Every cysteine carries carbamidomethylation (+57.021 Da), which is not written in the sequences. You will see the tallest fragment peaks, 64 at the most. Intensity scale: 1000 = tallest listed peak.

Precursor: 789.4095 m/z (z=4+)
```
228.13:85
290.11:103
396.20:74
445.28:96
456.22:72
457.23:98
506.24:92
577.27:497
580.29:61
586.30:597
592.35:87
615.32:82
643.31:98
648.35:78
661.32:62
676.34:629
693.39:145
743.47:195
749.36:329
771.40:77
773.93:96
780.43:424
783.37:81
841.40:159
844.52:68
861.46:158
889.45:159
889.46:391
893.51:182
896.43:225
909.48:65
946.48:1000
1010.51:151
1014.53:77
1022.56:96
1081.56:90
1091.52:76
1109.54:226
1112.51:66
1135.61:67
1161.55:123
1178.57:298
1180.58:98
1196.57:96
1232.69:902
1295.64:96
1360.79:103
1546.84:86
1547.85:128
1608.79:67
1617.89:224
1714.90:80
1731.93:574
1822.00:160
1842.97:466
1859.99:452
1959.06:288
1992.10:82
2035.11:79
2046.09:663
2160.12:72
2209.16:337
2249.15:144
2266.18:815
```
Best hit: RGEYAVNVGYSVQNAGEKPLEISTFGQLK, probability 99%
Mods: none
Matched intensity: 74%
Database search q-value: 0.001
Protein: Membrane protein insertase YidC (yidC, A0A7H8UE91)
Position in protein: 168-196
Protein's organism: Enterobacter cloacae
Neutral mass: 3153.609 Da
Order not fixed by the main ion series: R1-Y4, N7-V8, G16-E17, G26-K29
Peaks accounted for:
* 228.13 = internal VQ
* 445.28 = y4
* 506.24 = b4
* 577.27 = b5
* 592.35 = y5
* 648.35 = a6
* 676.34 = b6
* 693.39 = y6
* 773.93 = y14^2
* 780.43 = y7
* 861.46 = a8
* 889.46 = b8
* 893.51 = y8
* 946.48 = b9
* 1010.51 = b19^2
* 1022.56 = y9
* 1109.54 = b10
* 1178.57 = b11-18
* 1196.57 = b11
* 1232.69 = y11
* 1295.64 = b12
* 1360.79 = y12
* 1546.84 = y14
* 1547.85 = y14 13C
* 1608.79 = b15
* 1617.89 = y15
* 1714.90 = y16-17
* 1731.93 = y16
* 1842.97 = y17-17
* 1859.99 = y17
* 1959.06 = y18
* 2046.09 = y19
* 2209.16 = y20
* 2249.15 = y21-17
* 2266.18 = y21

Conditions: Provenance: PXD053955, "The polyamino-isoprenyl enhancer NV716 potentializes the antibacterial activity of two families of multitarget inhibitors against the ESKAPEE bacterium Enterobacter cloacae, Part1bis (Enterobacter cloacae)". Taxon: Enterobacter cloacae. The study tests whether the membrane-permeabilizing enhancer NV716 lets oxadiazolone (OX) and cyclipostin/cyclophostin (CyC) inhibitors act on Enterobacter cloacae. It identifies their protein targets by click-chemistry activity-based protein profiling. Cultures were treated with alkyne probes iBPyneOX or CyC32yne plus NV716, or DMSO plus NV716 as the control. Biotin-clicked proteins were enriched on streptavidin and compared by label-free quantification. Digestion: trypsin. MS instrument: Q Exactive Plus. Where isotope peaks gave a fragment's charge, it was converted to its singly charged m/z.